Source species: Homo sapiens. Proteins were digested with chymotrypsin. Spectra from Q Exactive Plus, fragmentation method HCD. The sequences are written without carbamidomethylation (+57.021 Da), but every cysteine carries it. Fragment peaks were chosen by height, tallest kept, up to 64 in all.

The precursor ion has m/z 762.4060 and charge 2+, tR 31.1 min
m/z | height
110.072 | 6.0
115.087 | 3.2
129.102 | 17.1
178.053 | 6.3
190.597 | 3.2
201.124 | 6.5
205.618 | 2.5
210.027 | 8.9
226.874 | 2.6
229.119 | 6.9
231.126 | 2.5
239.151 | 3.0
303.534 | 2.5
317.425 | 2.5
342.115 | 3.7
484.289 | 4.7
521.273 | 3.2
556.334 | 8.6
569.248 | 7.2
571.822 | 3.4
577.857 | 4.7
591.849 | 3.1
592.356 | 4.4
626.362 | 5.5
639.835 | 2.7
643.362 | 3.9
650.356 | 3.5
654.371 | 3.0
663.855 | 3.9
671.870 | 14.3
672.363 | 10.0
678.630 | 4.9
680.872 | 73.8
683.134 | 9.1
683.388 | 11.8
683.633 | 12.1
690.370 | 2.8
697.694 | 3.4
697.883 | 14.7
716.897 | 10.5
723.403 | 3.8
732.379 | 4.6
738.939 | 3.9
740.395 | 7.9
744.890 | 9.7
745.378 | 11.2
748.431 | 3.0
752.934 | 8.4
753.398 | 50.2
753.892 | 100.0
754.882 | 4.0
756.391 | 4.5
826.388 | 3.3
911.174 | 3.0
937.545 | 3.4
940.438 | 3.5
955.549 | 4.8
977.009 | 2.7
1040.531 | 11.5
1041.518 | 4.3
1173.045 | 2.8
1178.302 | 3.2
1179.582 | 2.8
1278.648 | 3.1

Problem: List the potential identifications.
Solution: EVVRTIKERACY
Posterior probability: 99%

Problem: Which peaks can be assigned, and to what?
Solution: [(342.12, "y(2) +CY"), (569.25, "y(4) +RA"), (826.39, "y(6) +KE"), (1040.53, "y(8) +TI"), (697.88, "y(11)(2+) +VVR"), (229.12, "b(2) +EV"), (484.29, "b(4) +VR"), (955.55, "b(8)"), (556.33, "b(9)(2+) +R"), (591.85, "b(10)(2+) +A"), (671.87, "b(11)(2+) +C"), (1179.58, "y(9)-17"), (1278.65, "y(10)-17"), (639.84, "y(10)-17(2+)"), (937.55, "b(8)-18"), (201.12, "a(2)"), (753.40, "p-18(2+)"), (753.89, "p-17(2+)"), (592.36, "b(10)(2+) 13C")]